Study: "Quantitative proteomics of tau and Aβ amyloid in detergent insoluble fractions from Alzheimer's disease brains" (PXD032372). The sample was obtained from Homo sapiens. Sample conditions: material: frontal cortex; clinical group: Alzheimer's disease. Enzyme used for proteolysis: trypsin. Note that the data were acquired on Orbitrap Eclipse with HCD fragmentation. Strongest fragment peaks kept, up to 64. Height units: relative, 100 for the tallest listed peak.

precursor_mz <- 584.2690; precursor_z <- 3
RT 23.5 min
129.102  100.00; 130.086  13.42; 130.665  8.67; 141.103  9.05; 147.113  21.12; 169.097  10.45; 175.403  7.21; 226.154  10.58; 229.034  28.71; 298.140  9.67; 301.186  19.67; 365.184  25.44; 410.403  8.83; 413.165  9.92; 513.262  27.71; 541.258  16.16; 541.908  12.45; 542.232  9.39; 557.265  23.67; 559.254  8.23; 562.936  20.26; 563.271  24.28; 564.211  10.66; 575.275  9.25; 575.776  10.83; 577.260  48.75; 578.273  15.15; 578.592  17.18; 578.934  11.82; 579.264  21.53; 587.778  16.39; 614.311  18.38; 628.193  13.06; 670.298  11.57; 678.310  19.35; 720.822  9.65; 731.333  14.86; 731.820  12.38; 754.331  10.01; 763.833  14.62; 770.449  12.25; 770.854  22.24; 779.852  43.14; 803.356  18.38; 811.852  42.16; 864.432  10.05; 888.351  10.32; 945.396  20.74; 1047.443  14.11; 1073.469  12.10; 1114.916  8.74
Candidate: KPAEDEW(+31.99)GKTPDAM(+15.99)K [fairly confident]
Monoisotopic mass: 1749.7880 Da
Error: -1.6 ppm
Bond coverage: 9 of 14
Taxon: Homo sapiens
Residues whose order the peaks leave open: A3-D5, W7-G8, P11-D12, A13-M14
Peak annotations:
y1-H2O: 129.102
y5: 577.260
y14-CH4SO++: 779.852
y14++: 811.852
a5: 513.262
y3: 365.184
prec-CH4SO+++ M+1: 563.271
b10-NH3++: 579.264
y1: 147.113
b8: 945.396
prec-CH4SO+++: 562.936
y3-CH4SO: 301.186
y6: 678.310
y6-CH4SO: 614.311
prec-NH3+++: 578.592
b10++: 587.778
b5: 541.258
prec-H2O+++: 578.273
y1-NH3: 130.086
b9: 1073.469
b6: 670.298
b2: 226.154
y13-H2O++: 754.331
internal PAED: 413.165
internal PAE: 298.140
b13-NH3++: 720.822
y5-H2O: 559.254